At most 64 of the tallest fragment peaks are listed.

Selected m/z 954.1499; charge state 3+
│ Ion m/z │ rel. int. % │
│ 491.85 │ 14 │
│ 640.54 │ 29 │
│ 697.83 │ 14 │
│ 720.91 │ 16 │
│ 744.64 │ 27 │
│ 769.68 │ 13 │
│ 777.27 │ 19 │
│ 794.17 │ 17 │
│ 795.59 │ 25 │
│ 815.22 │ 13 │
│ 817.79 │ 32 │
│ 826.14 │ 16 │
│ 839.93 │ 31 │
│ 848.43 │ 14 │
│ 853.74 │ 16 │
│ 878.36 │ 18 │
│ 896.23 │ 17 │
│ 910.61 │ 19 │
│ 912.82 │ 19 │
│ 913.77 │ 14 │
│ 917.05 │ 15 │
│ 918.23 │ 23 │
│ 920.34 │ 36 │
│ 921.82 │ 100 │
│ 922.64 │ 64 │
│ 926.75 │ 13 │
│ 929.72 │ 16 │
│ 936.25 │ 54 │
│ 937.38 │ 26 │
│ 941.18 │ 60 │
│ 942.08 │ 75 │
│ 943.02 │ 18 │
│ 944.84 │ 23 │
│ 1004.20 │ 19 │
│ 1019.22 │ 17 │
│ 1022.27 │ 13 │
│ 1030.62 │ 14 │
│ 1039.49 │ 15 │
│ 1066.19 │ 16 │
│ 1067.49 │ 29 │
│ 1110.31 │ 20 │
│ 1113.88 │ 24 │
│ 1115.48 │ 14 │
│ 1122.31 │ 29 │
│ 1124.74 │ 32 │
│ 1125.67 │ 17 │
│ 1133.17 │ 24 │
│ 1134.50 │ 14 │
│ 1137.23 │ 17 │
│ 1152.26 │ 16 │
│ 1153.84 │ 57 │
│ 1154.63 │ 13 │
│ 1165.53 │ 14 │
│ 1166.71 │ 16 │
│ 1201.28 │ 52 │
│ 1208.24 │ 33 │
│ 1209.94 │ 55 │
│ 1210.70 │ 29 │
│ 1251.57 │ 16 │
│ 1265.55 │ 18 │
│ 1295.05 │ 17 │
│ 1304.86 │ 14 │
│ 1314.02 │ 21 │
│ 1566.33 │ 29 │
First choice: QQEAALAALQQAENSVDTNTTVETLSK
P(correct): 90%
Modified residues: none | Error: +6.3 ppm | Explained intensity: 8% | Protein's organism: Trichococcus patagoniensis | Residues the ladder does not order: Q1-A8, L9-N14, S15-N19, T20-L25, S26-K27
Ion assignments: y8 = 878.36, y13^2 = 697.83, y19^2 = 1039.49, b25^2 = 1314.02, b11-H2O = 1134.50, b16-H2O^2 = 817.79, y7 or b15^2 = 777.27

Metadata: The sample is from Trichococcus patagoniensis. Digestion enzyme: trypsin. Data were collected with CID fragmentation on LTQ Orbitrap. The fragment scans are low resolution (about ±0.5 m/z).